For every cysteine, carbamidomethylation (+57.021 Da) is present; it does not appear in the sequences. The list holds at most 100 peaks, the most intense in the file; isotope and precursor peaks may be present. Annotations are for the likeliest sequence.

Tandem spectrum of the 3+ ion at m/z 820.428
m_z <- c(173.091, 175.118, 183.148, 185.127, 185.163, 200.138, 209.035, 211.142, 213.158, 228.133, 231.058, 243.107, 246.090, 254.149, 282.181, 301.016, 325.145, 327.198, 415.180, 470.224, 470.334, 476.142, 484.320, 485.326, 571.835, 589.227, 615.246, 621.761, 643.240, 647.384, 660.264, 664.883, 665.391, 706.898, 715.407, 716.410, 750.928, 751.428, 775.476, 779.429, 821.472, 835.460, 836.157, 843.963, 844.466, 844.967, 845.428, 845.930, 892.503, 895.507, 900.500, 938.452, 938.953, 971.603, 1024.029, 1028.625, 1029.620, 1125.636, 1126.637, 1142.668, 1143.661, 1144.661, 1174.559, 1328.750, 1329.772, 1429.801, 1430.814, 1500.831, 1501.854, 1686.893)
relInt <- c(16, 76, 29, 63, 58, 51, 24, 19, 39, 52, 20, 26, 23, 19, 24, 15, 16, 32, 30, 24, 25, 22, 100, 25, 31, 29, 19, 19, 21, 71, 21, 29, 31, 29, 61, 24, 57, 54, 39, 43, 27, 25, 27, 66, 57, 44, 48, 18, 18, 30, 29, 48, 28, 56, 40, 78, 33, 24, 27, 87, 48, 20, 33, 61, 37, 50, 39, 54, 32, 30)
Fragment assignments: [(175.118, "y(1) +R"), (484.320, "y(4) +PVI"), (647.384, "y(5) +Y"), (775.476, "y(6) +K"), (971.603, "y(8) +PV"), (1028.625, "y(9) +G"), (1142.668, "y(10) +N"), (571.835, "y(10)++"), (1328.750, "y(12) +SV"), (664.883, "y(12)++"), (1429.801, "y(13) +T"), (715.407, "y(13)++"), (1500.831, "y(14) +A"), (750.928, "y(14)++"), (843.963, "y(15)++ +W"), (900.500, "y(16)++ +L"), (185.127, "b(2) +AI"), (415.180, "b(4) +DD"), (660.264, "b(6) +MN"), (1125.636, "y(10)-NH3"), (706.898, "y(13)-NH3++"), (835.460, "y(15)-NH3++"), (643.240, "b(6)-NH3"), (173.091, "int. AT"), (185.163, "int. VI-CO"), (200.138, "int. NL-CO"), (213.158, "int. VI"), (228.133, "int. NL"), (231.058, "int. DD"), (246.090, "int. MN"), (254.149, "int. GPV"), (476.142, "int. DDMN"), (485.326, "y(4) 13C"), (751.428, "y(14)++ 13C"), (844.466, "y(15)++ 13C"), (844.967, "y(15)++ 13C2"), (1029.620, "y(9) 13C"), (1126.637, "y(10)-NH3 13C"), (1430.814, "y(13) 13C")]
First choice: AIDDMNLWATSVNGPVKYPVIR
Match confidence: very high, 99%
Chemical formula: C111H175N29O32S | Monoisotopic mass: 2458.2679 Da | Backbone bonds with an ion: 14 of 21 | From protein: Plastocyanin-like domain-containing protein (NITMOv2_3660, A0A0K2GHG0) | Position in protein: 456-477 | Taxon: Nitrospira moscoviensis | Observed mass: 2458.262 Da | Residues whose order the peaks leave open: A1-I2, M5-N6, S11-V12, P15-V16, P19-I21

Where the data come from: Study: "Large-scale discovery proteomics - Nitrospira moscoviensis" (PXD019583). Species: Nitrospira moscoviensis. Sample conditions: run type: fraction series; strain: M-1; genome: NZ_CP011801.1; material: cells; medium: NOB mineral salts medium with nitrite; setting: membrane bioreactor, steady state; extract: soluble protein fraction, high pH reversed-phase fractionated; fraction: high pH fraction 7. Proteins were cut into peptides with trypsin. The spectra were recorded on Q Exactive.